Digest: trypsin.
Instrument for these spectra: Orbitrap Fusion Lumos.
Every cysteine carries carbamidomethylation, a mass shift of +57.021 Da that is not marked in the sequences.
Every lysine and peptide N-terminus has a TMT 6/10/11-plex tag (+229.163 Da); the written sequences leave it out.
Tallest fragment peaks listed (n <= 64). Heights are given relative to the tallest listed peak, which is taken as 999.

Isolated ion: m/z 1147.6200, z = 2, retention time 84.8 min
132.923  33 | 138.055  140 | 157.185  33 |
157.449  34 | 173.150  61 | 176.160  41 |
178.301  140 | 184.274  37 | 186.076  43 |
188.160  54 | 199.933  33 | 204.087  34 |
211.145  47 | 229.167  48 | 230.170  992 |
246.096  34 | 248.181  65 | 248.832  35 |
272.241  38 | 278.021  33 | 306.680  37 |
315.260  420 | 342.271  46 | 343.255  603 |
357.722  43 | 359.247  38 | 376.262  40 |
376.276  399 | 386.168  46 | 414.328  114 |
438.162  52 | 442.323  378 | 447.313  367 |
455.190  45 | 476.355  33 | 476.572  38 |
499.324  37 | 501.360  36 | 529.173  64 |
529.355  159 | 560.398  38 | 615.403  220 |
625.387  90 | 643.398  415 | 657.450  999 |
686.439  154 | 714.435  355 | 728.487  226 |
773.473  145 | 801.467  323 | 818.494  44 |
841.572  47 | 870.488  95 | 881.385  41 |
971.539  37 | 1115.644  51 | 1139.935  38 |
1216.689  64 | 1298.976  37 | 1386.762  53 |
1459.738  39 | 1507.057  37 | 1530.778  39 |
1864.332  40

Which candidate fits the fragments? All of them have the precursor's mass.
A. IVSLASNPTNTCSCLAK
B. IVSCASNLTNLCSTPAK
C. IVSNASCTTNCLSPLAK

C.

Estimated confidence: 99%
Assignments: PL internal = 211.145, cleaved tag = 230.170, a1+ = 315.260, b1+ = 343.255, y1-NH3+ = 359.247, y1+ = 376.276, a2+ = 414.328, b2+ = 442.323, y2+ = 447.313, a3+ = 501.360, b3+ = 529.355, y3+ = 560.398, a4+ = 615.403, b4-H2O+ = 625.387, b4+ = 643.398, y4+ = 657.450, a5+ = 686.439, b5+ = 714.435, a6+ = 773.473, b6+ = 801.467